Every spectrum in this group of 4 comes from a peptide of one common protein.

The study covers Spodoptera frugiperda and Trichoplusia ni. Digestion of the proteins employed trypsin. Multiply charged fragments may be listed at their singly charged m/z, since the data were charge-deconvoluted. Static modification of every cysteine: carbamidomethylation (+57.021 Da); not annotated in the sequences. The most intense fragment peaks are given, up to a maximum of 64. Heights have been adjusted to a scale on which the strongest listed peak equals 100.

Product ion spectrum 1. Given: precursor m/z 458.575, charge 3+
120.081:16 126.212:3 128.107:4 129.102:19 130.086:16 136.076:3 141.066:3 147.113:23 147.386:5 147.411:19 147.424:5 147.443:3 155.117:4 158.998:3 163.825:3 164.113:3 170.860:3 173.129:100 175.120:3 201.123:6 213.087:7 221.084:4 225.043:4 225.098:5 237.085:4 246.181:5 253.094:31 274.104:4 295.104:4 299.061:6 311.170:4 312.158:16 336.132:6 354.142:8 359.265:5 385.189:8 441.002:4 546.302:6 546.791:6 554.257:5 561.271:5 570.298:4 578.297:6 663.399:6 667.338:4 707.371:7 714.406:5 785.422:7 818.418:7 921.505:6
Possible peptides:
- SIDHTLNSM[Oxidation]LVK [99%]
Peak annotations: 129.102 -> y1-H2O+, 130.086 -> y1-NH3+, 147.113 -> y1+, 173.129 -> a2+, 201.123 -> b2+, 225.098 -> int. DH-CO, 246.181 -> y2+, 253.094 -> int. DH, 336.132 -> int. DHT-H2O, 354.142 -> int. DHT, 359.265 -> y3+, 554.257 -> b5+, 578.297 -> y10-H2O++, 667.338 -> b6+, 707.371 -> y6+, 921.505 -> y8+

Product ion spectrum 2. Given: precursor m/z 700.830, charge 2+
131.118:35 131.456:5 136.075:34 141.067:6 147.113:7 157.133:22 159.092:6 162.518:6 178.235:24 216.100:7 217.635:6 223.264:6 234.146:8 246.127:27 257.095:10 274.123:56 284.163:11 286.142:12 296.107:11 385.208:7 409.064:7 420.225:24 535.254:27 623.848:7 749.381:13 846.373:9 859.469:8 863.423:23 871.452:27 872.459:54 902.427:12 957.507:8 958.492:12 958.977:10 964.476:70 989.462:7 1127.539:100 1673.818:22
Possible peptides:
- LCYTNTIDWSK [99%]
Peak annotations: 136.075 -> immonium Y, 147.113 -> y1+, 159.092 -> immonium W, 216.100 -> int. TN, 234.146 -> y2+, 246.127 -> a2+, 274.123 -> b2+, 420.225 -> y3+, 535.254 -> y4+, 749.381 -> y6+, 863.423 -> y7+, 964.476 -> y8+, 1127.539 -> y9+

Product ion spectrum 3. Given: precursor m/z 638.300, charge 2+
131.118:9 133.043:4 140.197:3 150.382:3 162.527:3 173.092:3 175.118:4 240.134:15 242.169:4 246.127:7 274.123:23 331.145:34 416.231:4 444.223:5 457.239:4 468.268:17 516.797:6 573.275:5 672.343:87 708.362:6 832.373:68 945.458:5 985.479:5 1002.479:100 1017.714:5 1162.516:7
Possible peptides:
- LCGLCPNAQSR [99%]
Peak annotations: 133.043 -> immonium C(cam), 175.118 -> y1+, 246.127 -> a2+, 274.123 -> b2+, 331.145 -> b3+, 416.231 -> a4+, 444.223 -> b4+, 672.343 -> y6+, 832.373 -> y7+, 945.458 -> y8+, 1002.479 -> y9+, 1162.516 -> y10+

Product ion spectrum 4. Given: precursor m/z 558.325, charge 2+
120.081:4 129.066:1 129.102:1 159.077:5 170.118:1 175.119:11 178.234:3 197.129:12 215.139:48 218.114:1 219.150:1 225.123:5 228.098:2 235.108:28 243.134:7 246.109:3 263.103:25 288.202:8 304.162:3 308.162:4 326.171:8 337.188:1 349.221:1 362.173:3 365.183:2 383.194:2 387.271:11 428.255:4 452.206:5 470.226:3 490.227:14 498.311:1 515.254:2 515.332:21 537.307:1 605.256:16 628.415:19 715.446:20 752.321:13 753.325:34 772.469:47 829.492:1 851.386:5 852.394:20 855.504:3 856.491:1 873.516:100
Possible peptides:
- EITGSLQVIR [99%]
Peak annotations: 159.077 -> int. TG, 175.119 -> y1+, 215.139 -> a2+, 225.123 -> b2-H2O+, 228.098 -> int. TGS-H2O, 243.134 -> b2+, 246.109 -> int. TGS, 288.202 -> y2+, 326.171 -> b3-H2O+, 349.221 -> y6-H2O++, 383.194 -> b4-H2O+, 387.271 -> y3+, 428.255 -> y8-H2O++, 470.226 -> b5-H2O+, 515.332 -> y4+, 628.415 -> y5+, 715.446 -> y6+, 772.469 -> y7+, 855.504 -> y8-H2O+, 856.491 -> y8-NH3+, 873.516 -> y8+

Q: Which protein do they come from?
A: Tyrosine-protein kinase receptor (LOC113501838, A0A7E5WE26, Trichoplusia ni).

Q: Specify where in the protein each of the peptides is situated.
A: LCYTNTIDWSK (153-163), LCGLCPNAQSR (181-191), EITGSLQVIR (402-411), SIDHTLNSMLVK (792-803).

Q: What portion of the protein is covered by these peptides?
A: 44 out of 1455 residues (3%).